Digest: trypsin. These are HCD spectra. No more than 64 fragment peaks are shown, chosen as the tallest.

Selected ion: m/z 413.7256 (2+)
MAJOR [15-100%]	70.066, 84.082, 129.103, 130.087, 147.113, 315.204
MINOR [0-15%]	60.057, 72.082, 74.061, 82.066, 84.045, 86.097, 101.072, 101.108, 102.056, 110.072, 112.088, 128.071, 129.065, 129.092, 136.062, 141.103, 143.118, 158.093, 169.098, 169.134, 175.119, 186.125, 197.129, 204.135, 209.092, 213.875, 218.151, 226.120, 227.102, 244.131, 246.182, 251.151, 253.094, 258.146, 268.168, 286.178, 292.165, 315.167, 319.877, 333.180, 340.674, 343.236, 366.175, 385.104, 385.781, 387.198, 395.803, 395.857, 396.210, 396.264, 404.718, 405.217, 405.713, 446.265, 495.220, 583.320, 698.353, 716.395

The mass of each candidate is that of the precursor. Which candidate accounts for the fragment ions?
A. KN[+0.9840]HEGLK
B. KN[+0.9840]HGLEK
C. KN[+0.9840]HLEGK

C
Matched b and y ions by option: 7 for A, 7 for B and 9 for C.

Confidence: 0.99
Fragment annotation:
- 147.113: y1 +K
- 204.135: y2 +G
- 333.180: y3 +E
- 446.265: y4 +L
- 583.320: y5 +H
- 292.165: y5++
- 698.353: y6 +N[+0.9840]
- 244.131: b2 +KN[+0.9840]
- 340.674: b6++
- 129.103: y1-H2O
- 130.087: y1-NH3
- 186.125: y2-H2O
- 315.167: y3-H2O
- 226.120: b2-H2O
- 227.102: b2-NH3
- 101.108: a1
- 404.718: precursor-H2O++
- 405.217: precursor-NH3++
- 495.220: int. N[+0.9840]HLE
- 84.045: E-H2O immonium
- 84.082: K-NH3 immonium
- 86.097: L/I immonium
- 102.056: E immonium
- 110.072: H immonium